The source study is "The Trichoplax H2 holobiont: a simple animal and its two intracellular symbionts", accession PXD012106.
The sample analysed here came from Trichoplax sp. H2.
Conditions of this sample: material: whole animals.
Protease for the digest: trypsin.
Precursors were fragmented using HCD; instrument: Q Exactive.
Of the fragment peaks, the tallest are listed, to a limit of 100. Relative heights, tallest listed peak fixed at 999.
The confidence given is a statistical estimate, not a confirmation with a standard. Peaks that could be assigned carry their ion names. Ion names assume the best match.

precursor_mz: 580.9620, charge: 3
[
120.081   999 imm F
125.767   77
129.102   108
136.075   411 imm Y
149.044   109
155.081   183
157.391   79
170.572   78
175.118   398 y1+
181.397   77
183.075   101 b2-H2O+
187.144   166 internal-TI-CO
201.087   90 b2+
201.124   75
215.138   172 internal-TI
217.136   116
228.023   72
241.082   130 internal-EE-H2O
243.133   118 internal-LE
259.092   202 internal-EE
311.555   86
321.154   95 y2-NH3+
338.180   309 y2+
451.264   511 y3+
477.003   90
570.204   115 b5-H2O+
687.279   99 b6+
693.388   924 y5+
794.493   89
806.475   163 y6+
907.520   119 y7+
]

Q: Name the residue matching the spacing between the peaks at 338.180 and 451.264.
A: Peak-to-peak difference 113.084; matches leucine or isoleucine (L/I), residue mass 113.084.

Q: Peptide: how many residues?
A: 14 amino acid residues.

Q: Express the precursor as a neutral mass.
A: Applying (m/z − 1.00728) × 3 yields 1739.864 Da.

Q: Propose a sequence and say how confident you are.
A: EAEEEVFTILELYR
ID confidence: confident, 99%

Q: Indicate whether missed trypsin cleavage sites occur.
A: No, none.